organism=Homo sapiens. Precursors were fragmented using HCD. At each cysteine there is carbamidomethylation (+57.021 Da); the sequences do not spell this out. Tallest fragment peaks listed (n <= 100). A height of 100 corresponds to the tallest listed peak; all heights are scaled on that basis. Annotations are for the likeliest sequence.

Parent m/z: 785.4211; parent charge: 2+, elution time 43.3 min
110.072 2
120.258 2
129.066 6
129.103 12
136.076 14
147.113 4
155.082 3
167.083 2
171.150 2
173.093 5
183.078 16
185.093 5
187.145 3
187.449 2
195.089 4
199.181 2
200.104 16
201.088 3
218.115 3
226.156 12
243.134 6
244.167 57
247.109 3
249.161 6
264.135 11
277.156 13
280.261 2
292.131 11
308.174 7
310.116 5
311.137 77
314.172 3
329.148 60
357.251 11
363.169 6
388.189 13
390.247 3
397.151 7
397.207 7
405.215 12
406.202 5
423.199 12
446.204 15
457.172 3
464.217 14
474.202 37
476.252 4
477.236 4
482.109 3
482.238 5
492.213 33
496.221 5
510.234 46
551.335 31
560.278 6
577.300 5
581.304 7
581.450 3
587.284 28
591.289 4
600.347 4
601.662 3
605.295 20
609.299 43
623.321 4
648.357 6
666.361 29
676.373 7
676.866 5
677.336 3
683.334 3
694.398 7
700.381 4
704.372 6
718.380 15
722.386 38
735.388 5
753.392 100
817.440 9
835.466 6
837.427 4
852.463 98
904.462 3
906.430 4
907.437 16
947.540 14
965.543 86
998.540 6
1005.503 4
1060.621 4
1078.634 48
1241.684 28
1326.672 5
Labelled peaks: 110.072 is imm(H), 129.103 is y1-H2O, 136.076 is imm(Y), 147.113 is y1, 173.093 is a2, 183.078 is b2-H2O, 195.089 is internal GH, 200.104 is internal AQ, 201.088 is b2, 226.156 is y2-H2O, 244.167 is y2, 249.161 is internal YL-CO, 264.135 is internal QY-CO, 277.156 is internal YL, 292.131 is internal QY, 308.174 is internal GHL, 310.116 is internal N[Deamidated]GH, 311.137 is b3-H2O, 329.148 is b3, 357.251 is y3, 363.169 is internal AQY, 397.151 is internal SN[Deamidated]GH, 405.215 is internal QYL, 423.199 is internal N[Deamidated]GHL, 464.217 is a4, 474.202 is b4-H2O, 476.252 is internal AQYL, 492.213 is b4, 551.335 is y5, 577.300 is a5, 587.284 is b5-H2O, 605.295 is b5, 666.361 is y6, 676.373 is y12-H2O++, 676.866 is y12-NH3++, 718.380 is b6, 735.388 is y7-H2O, 753.392 is y7, 817.440 is b7, 852.463 is y8, 947.540 is y9-H2O, 965.543 is y9, 1060.621 is y10-H2O, 1078.634 is y10, 1241.684 is y11, 1326.672 is b12
Call: EAQYLLVSN[Deamidated]GHLPK
Certainty: 99%
PTMs: deamidation on N9 | Mass error: +5.0 ppm | Backbone bonds with an ion: 11 of 13 | Source protein: Leucine-rich repeats and immunoglobulin-like domains protein 1 (LRIG1, Q96JA1) | Location: 1051-1064 | Taxon: Homo sapiens | Observed mass: 1568.828 Da